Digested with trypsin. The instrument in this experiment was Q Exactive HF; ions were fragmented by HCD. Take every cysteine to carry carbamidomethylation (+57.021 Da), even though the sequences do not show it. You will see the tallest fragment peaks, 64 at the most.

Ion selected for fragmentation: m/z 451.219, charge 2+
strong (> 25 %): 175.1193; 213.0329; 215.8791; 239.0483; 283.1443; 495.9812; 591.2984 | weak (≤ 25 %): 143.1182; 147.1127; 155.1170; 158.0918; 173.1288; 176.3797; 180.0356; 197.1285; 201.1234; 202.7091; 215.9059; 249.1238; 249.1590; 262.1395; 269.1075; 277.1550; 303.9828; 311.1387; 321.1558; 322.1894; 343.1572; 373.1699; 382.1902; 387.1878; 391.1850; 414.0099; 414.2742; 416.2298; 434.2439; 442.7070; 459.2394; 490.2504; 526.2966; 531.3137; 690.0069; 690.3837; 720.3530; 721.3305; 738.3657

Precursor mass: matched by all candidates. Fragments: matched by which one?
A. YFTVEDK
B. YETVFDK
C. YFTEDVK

Candidate A: YFTVEDK.

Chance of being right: 99%
What each peak is:
147.1127  y1
262.1395  y2
391.1850  y3
490.2504  y4
591.2984  y5
738.3657  y6
311.1387  b2
373.1699  y3-H2O
720.3530  y6-H2O
283.1443  a2
442.7070  precursor-NH3++